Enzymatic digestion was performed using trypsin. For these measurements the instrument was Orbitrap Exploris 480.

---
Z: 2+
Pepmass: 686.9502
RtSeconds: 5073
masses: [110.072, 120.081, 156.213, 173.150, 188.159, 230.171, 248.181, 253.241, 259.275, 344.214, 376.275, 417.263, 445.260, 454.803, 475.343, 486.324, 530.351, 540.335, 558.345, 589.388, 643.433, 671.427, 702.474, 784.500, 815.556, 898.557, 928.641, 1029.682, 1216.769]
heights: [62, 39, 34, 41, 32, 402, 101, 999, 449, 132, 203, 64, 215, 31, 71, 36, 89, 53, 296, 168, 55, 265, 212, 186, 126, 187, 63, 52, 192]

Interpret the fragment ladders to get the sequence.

The precursor ion at m/z 686.9502 carries charge 2+, so its neutral mass is 1371.886 Da.

y ladder, starting at 19.018 for water plus a proton, read from the C-terminus:
y1 376.275: +357.257 = K(+229.16)
y2 475.343: +99.068 = V
y3 589.388: +114.045 = N
y4 702.474: +113.086 = L/I
y5 815.556: +113.082 = L/I
y6 928.641: +113.085 = L/I
y7 1029.682: +101.041 = T
Subtracting the last y ion from MH+: 343.21 = N with the terminal +229.16

b series read N-terminus first; origin at a proton (1.007):
b1 344.214: +343.207 = N with the terminal +229.16
b2 445.260: +101.046 = T
b3 558.345: +113.085 = L/I
b4 671.427: +113.082 = L/I
b6 898.557: +227.130 = a gap, perhaps A + R, or L/I + N, or Q + V
What remains between the final b ion and the whole peptide (MH+, less water)? 456.33 = a gap, perhaps K(+229.16) + V

Peptide match (tmt)-NTLILNVK(tmt); calc. mass 1371.886 Da. Note that the steps do not separate L from I.

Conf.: secure
Annotated peaks:
230.171 → whole tag
344.214 → b1
376.275 → y1
417.263 → a2
445.260 → b2
475.343 → y2
530.351 → a3
540.335 → b3-H2O
558.345 → b3
589.388 → y3
643.433 → a4
671.427 → b4
702.474 → y4
815.556 → y5
898.557 → b6
928.641 → y6
1029.682 → y7